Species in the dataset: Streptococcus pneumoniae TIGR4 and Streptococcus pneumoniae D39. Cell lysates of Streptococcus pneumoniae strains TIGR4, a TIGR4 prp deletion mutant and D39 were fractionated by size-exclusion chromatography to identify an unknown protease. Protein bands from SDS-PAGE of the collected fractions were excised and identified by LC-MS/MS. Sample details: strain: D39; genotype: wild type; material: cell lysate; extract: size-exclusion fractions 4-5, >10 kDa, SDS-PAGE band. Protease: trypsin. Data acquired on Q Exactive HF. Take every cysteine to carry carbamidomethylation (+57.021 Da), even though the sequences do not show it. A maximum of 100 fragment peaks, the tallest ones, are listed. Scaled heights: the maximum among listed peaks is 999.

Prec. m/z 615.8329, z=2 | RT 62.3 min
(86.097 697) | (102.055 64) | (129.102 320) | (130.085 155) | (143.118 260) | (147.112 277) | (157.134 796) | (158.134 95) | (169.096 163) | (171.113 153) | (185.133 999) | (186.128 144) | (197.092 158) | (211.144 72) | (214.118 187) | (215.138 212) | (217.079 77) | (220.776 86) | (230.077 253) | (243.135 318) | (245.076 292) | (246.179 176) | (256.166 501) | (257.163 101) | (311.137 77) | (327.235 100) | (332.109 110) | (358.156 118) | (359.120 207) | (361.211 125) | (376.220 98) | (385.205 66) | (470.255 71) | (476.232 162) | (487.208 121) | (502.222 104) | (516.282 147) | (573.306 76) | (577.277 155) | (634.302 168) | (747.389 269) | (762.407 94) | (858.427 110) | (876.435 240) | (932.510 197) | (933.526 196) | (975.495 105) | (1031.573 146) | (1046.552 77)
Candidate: ALAVEGLTDDVK
Confidence: near certain
Other candidates: none close
Modifications: none | Monoisotopic mass: 1229.6503 Da | Explained intensity: 44% | Backbone bonds with an ion: 9 of 11 | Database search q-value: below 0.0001 | From protein: Protein GrpE (grpE, Q04LY1) | Taxon: Streptococcus pneumoniae | Precursor neutral mass: 1229.651 Da | Residues whose order the peaks leave open: A1-L2, G6-L7
Peaks accounted for: y1 = 147.112, y2 = 246.179, y3 = 361.211, y4 = 476.232, y5 = 577.277, y7 = 747.389, y8 = 876.435, y9 = 975.495, y10 = 1046.552, b3 = 256.166, y1-H2O = 129.102, y1-NH3 = 130.085, y8-H2O = 858.427, a2 = 157.134, internal TDD = 332.109, Imm-L/I = 86.097, Imm-E = 102.055
Probable second peptide in the scan: VNDEIEIVGIKEETQK [z=3] - b2 = 214.118, y3 = 376.220, y5 = 634.302, y8 = 932.510, y9 = 1031.573